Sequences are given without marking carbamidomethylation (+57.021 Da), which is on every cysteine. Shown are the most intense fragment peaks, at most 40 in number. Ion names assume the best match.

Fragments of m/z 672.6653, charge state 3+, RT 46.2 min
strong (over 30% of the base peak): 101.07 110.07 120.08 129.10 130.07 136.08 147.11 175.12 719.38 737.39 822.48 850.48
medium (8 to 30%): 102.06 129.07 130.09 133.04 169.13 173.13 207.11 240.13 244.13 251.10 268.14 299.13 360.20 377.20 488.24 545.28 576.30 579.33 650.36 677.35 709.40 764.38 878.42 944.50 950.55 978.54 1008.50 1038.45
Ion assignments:
y1	147.11
y3	377.20
y5	576.30
y6	677.35
y7	764.38
y8	878.42
y9	1038.45
b2	268.14
b5	579.33
b6	650.36
b7	737.39
b8	850.48
b9	978.54
y1-H2O	129.10
y1-NH3	130.09
y4-NH3	488.24
y4-H2O²⁺	244.13
b7-H2O	719.38
b7-H2O²⁺	360.20
a7	709.40
a8	822.48
a9	950.55
precursor²⁺	1008.50
imm Q	101.07
imm E	102.06
imm C(cam)	133.04
Proposed peptide: [Gln->pyro-Glu]-QRPLTASLQCNSTAQTEK
Estimated confidence: confident, 99%
Calculated monoisotopic mass: 2014.9742 Da
Precursor mass error: -0.1 ppm
Bonds covered: 12 of 17
Species: Homo sapiens
Order not fixed by the main ion series: Q1-R2, P3-T5, A14-Q15, T16-E17

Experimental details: The sample originates from Homo sapiens. Experimental condition: material: peripheral blood mononuclear cells; treatment: untreated control; extract: nuclear proteins; method: Q Exactive LC-MS/MS. Protease used: trypsin. Fragmented by HCD.